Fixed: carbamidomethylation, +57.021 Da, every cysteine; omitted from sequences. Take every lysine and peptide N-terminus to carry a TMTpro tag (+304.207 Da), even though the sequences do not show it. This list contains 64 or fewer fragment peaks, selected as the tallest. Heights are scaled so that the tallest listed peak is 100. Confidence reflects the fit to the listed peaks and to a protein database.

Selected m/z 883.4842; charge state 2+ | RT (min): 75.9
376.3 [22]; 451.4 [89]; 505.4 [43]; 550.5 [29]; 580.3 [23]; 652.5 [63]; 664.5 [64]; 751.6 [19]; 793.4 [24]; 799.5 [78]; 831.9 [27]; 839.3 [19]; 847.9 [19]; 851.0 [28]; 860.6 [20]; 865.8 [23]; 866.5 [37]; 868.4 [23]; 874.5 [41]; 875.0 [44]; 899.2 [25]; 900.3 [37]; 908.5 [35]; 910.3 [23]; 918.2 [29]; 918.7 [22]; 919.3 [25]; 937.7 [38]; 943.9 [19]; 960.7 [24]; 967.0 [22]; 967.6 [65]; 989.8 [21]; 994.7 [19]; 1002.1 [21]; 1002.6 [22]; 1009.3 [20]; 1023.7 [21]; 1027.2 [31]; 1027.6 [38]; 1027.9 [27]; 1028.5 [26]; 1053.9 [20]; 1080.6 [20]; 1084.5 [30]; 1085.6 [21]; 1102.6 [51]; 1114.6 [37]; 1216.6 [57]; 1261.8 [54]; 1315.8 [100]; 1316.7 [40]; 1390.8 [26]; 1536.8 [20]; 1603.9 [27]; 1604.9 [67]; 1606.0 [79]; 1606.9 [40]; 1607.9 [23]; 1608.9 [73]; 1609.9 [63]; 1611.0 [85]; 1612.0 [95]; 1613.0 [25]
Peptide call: AEFFSSENVK [firm]
Mods: only the fixed ones
Formula: C68[13C]14H126N14[15N]4O24
Monoisotopic mass: 1764.9543 Da
Explained intensity: 38%
Bond coverage: 7 of 9
Protein match: C1GALT1-specific chaperone 1 (C1GALT1C1, F6TJI6)
Protein positions: 97-106
Organism: Macaca mulatta
Measured neutral mass: 1764.954 Da
Residues whose order the peaks leave open: S5-E7
Fragment matches:
  1315.8 b9
  451.4 y1
  799.5 b4
  967.6 y6
  664.5 y3
  652.5 b3
  1216.6 b8
  1261.8 y8
  1102.6 b7
  505.4 b2
  874.5 precursor-H2O²⁺
  1316.7 b9 iso1
  1114.6 y7
  1084.5 b7-H2O
  550.5 y2
  1390.8 y9
  376.3 b1
  1085.6 b7-H2O iso1

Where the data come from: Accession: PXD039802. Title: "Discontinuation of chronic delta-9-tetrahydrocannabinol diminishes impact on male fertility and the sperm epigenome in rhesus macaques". Taxonomy: Macaca mulatta. Sample conditions: run type: fraction series; material: seminal fluid; mixed conditions: pre-THC, moderate THC, heavy THC and post-discontinuation samples plus pooled reference. Peptides were produced with trypsin as the protease. For these measurements the instrument was Orbitrap Fusion. Fragment masses are of low resolution, good to about 0.5 m/z.